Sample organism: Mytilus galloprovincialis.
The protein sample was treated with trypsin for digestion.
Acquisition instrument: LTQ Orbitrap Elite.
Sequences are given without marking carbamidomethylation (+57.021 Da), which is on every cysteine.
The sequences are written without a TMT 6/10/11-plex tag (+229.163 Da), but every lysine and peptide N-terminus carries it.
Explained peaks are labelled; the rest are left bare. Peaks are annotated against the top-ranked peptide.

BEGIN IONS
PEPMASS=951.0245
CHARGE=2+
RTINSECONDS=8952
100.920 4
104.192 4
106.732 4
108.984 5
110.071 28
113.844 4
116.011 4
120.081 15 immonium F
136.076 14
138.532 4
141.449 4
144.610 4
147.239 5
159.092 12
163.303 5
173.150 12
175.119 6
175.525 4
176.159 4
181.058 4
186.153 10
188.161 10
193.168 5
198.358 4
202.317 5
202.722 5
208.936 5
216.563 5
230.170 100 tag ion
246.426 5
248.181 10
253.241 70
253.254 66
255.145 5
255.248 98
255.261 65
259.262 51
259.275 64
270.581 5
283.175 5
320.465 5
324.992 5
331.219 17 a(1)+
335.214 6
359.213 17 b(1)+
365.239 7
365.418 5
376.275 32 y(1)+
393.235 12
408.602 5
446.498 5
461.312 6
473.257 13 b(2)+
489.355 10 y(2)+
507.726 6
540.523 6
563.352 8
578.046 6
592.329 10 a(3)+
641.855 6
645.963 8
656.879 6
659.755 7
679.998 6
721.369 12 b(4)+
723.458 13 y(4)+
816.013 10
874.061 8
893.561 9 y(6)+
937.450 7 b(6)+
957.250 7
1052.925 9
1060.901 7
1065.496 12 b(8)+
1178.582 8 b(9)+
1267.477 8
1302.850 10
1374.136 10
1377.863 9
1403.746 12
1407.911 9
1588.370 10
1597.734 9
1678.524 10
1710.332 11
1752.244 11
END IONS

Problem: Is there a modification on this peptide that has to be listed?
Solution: None to report.

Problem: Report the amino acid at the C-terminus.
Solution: It is lysine (K).

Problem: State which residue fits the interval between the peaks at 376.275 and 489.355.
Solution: Spacing 113.080 -> leucine or isoleucine (L/I), residue mass 113.084.

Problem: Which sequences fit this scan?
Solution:
* ENFTSEAGLSFLK - confident, 99%

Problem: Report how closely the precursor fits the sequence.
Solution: Calc. m/z 951.0247, error -0.2 ppm.

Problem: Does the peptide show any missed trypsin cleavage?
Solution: Zero missed sites.

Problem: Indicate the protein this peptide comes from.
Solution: Large ribosomal subunit protein uL18m (MGAL_10B075099, A0A8B6GMA9), residues 148 to 160.

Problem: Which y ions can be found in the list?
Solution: y1, y2, y4 and y6.